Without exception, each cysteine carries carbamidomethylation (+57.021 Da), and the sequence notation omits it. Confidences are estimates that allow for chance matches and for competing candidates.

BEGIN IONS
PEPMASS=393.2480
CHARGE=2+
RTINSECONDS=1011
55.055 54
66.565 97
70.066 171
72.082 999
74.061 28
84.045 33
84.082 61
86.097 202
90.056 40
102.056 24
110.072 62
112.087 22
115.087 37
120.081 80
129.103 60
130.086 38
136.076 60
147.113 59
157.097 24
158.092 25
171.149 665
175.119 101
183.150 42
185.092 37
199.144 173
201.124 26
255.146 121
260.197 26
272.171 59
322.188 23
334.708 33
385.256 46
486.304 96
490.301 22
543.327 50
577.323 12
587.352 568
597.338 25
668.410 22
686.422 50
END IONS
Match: VVTTLPR [confident, 99%]
PTMs: none
Monoisotopic mass: 784.4807 Da
Mass error: +1.0 ppm
Matched intensity: 78%
Bonds covered: 6 of 6
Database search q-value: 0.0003
Precursor neutral mass: 784.481 Da
Marked peaks: {"immonium P": 70.066, "immonium V": 72.082, "immonium T": 74.061, "immonium L/I": 86.097, "immonium R-NH3": 112.087, "y1-NH3": 158.092, "a2": 171.149, "y1": 175.119, "b2": 199.144, "int VT": 201.124, "y2-NH3": 255.146, "y2": 272.171, "y6-H2O^2": 334.708, "y3": 385.256, "y4": 486.304, "y5": 587.352, "y6-H2O": 668.410, "y6": 686.422}

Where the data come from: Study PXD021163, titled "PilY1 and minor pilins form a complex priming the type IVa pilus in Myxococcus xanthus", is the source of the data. Sample: Myxococcus xanthus DK 1622. The sample: strain: DK1622 derivative. The proteins were cleaved with trypsin. Spectrometer: Q Exactive.